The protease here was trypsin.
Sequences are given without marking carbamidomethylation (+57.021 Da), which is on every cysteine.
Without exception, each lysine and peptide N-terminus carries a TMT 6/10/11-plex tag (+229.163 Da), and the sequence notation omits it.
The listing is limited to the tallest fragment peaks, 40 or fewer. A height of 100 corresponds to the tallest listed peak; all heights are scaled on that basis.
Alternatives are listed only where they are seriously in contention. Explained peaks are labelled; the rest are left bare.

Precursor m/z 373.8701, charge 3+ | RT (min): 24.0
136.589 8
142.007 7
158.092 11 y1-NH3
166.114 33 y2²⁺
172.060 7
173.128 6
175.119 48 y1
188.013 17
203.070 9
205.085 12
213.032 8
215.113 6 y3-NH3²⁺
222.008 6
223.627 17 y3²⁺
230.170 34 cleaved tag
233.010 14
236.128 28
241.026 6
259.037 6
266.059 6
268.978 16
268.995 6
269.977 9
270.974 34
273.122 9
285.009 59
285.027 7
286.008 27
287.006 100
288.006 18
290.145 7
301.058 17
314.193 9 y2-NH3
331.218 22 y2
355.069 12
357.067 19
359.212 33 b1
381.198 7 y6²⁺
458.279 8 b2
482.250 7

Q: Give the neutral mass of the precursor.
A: Using (m/z − 1.00728) × 3, the mass is 1118.588 Da.

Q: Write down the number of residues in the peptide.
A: Its length is 7 residues.

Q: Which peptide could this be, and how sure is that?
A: EVSEDRR - 95%

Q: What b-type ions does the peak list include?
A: b1 and b2.

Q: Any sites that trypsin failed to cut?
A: missed=1; after R6.

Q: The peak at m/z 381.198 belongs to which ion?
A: The peak at m/z 381.198 is the ion y6²⁺, which here means the last 6 residues (VSEDRR), charge 2+.

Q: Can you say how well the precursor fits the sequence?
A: From the calculated m/z, 373.8700, an error of +0.2 ppm follows.